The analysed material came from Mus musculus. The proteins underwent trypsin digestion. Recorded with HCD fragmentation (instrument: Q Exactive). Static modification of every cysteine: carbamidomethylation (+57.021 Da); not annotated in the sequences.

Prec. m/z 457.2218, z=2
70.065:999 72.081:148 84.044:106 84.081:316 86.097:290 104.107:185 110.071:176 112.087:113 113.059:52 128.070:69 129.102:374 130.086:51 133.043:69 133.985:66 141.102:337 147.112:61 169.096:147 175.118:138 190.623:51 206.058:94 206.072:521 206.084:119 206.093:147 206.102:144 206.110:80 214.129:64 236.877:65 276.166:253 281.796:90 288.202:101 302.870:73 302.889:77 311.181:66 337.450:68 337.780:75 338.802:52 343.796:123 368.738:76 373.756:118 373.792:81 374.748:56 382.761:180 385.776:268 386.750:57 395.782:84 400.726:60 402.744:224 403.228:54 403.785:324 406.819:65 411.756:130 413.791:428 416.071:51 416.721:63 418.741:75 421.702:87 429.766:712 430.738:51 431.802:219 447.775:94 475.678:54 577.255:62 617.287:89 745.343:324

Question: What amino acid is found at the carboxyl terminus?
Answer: It is arginine (R).

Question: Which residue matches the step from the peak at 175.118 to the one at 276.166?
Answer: The spacing comes out at 101.048. That corresponds to threonine (T), residue mass 101.048.

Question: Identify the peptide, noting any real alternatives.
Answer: APPAGEDTR
Chance of being right: 0.98
Runners-up: none

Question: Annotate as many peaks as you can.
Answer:
70.065	P immonium
84.044	E-H2O immonium
112.087	R-NH3 immonium
141.102	a2
169.096	b2
175.118	y1
276.166	y2
421.702	y8(2+)
577.255	y5
745.343	y7